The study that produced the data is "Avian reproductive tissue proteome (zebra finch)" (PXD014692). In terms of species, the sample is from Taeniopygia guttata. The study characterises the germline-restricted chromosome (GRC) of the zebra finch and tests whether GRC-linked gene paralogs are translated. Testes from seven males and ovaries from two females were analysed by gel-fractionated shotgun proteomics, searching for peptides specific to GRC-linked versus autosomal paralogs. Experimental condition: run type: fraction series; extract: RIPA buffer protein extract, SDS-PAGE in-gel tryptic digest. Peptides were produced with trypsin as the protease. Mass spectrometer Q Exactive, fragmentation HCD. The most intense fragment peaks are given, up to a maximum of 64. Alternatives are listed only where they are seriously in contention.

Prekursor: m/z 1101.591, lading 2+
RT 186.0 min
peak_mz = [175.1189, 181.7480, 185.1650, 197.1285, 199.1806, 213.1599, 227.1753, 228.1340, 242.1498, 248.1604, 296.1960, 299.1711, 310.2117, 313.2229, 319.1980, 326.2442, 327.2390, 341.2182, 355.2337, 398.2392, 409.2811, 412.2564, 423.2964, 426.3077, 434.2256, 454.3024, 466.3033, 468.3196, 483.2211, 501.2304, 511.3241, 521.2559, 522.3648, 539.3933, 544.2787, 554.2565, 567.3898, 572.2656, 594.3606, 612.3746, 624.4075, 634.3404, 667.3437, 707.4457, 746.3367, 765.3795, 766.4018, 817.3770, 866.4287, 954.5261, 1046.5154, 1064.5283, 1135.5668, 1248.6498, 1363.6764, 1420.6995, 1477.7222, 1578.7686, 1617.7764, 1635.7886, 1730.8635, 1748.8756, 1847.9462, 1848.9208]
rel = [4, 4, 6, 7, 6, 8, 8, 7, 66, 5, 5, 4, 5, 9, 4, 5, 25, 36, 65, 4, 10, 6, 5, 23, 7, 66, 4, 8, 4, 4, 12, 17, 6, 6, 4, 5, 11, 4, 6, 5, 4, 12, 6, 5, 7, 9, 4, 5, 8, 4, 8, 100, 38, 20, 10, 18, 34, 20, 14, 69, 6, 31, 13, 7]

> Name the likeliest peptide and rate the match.
GALIVIGTGGDLAPTTMLSDATK (0.99)

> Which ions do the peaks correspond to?
185.1650: internal IV-CO, 199.1806: internal LI-CO, 213.1599: internal IV, 227.1753: internal LI, 242.1498: b3, 248.1604: y2, 319.1980: y3, 326.2442: internal LIV, 327.2390: a4, 355.2337: b4, 426.3077: a5, 434.2256: y4, 454.3024: b5, 521.2559: y5, 539.3933: a6, 544.2787: internal PTTML, 567.3898: b6, 624.4075: b7, 634.3404: y6, 707.4457: b8-H2O, 765.3795: y7, 866.4287: y8, 954.5261: b11, 1046.5154: y10-H2O, 1064.5283: y10, 1135.5668: y11, 1248.6498: y12, 1363.6764: y13, 1420.6995: y14, 1477.7222: y15, 1578.7686: y16, 1617.7764: y17-H2O, 1635.7886: y17, 1730.8635: y18-H2O, 1748.8756: y18, 1847.9462: y19

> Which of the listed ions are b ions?
b3, b4, b5, b6, b7 and b11.

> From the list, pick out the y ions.
y2, y3, y4, y5, y6, y7, y8, y10, y11, y12, y13, y14, y15, y16, y17, y18 and y19.